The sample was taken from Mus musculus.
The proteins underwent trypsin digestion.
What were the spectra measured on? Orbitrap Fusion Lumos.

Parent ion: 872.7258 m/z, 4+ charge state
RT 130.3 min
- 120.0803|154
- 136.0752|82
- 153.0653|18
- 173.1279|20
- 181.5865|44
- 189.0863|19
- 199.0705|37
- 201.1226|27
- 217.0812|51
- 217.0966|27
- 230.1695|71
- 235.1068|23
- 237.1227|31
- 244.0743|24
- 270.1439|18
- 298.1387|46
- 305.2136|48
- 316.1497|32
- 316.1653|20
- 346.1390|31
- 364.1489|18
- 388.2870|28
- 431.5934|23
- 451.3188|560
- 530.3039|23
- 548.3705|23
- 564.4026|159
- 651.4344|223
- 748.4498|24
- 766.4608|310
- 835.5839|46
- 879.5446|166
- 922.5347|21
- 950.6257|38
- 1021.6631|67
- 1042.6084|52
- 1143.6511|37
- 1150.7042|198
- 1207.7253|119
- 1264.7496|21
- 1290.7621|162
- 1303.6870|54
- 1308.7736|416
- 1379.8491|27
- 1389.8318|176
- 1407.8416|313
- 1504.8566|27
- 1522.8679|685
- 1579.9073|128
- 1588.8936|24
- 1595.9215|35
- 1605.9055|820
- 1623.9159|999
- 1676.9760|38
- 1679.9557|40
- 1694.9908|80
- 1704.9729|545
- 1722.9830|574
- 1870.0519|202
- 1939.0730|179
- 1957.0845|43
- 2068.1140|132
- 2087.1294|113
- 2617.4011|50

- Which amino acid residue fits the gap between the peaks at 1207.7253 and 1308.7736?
  Peak-to-peak difference 101.0483; matches threonine (T), residue mass 101.0477.

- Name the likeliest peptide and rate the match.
  [TMTpro]-K[TMTpro]VNAEGTVDTVFSEVC[Carbamidomethyl]TYLDSLK[TMTpro]
Confidence in the match: confident, 99%

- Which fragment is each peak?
  120.0803: immonium F; 136.0752: immonium Y; 173.1279: int TV-CO; 189.0863: int DT-CO; 199.0705: int DT-H2O; 201.1226: int TV; 217.0812: int DT; 217.0966: int FS-H2O; 235.1068: int FS; 298.1387: int TVD-H2O; 305.2136: tag ion; 316.1497: int TVD; 346.1390: int FSE-H2O; 364.1489: int FSE; 451.3188: y1; 564.4026: y2; 651.4344: y3; 748.4498: y4-H2O; 766.4608: y4; 879.5446: y5; 950.6257: b3; 1021.6631: b4; 1042.6084: y6; 1143.6511: y7; 1150.7042: b5; 1207.7253: b6; 1290.7621: b7-H2O; 1303.6870: y8; 1308.7736: b7; 1379.8491: a8; 1389.8318: b8-H2O; 1407.8416: b8; 1504.8566: b9-H2O; 1522.8679: b9; 1595.9215: a10; 1605.9055: b10-H2O; 1623.9159: b10; 1694.9908: a11; 1704.9729: b11-H2O; 1722.9830: b11; 1870.0519: b12; 1939.0730: b13-H2O; 1957.0845: b13; 2068.1140: b14-H2O

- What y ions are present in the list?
  y1, y2, y3, y4, y5, y6, y7 and y8.